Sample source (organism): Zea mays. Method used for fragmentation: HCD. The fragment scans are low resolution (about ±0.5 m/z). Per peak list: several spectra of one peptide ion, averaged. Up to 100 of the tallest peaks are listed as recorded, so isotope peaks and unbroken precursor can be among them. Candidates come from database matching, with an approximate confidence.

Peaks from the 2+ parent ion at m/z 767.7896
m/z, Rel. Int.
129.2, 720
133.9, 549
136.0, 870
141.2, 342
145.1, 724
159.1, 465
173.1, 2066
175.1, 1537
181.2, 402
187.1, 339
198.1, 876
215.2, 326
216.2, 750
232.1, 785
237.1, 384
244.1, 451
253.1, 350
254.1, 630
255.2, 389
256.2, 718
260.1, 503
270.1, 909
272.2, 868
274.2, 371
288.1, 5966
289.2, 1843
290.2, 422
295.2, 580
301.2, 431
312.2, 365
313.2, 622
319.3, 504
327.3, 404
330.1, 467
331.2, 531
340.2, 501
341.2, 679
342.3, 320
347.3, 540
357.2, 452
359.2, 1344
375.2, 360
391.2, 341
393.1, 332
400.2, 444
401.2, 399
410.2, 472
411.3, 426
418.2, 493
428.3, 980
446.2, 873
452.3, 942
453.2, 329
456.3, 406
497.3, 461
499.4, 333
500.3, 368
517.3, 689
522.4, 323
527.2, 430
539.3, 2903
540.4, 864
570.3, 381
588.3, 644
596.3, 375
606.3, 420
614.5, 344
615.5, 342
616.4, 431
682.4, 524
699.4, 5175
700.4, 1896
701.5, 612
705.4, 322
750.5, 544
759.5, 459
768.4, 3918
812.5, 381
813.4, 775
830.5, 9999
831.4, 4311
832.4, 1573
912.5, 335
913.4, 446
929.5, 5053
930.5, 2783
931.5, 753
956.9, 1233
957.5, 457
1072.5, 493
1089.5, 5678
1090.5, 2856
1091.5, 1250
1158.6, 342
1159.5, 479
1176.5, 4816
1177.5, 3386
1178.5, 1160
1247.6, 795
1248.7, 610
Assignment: DGDASC(+57.02)VMC(+57.02)SYNR
ID confidence: high, 99%
Modifications: carbamidomethylation on C6 and carbamidomethylation on C9
Chemical formula: C58H91N19O24S3
Explained intensity: 69%
Cleavages seen: 11 of 12
Assigned peaks: 175.1 y1, 289.2 y2, 452.3 y3, 539.3 y4, 699.4 y5, 830.5 y6, 929.5 y7, 1089.5 y8, 1176.5 y9, 1247.6 y10, 173.1 b2, 288.1 b3, 359.2 b4, 446.2 b5, 606.3 b6, 705.4 b7, 272.2 y2-NH3, 522.4 y4-NH3, 813.4 y6-NH3, 912.5 y7-NH3, 1072.5 y8-NH3, 1158.6 y9-H2O, 1159.5 y9-NH3, 270.1 b3-H2O, 341.2 b4-H2O, 428.3 b5-H2O, 588.3 b6-H2O, 145.1 a2, 260.1 a3, 331.2 a4, 418.2 a5, 136.0 immonium Y, 453.2 y3 M+1, 540.4 y4 M+1, 700.4 y5 M+1, 831.4 y6 M+1, 930.5 y7 M+1, 1090.5 y8 M+1, 1177.5 y9 M+1, 1248.7 y10 M+1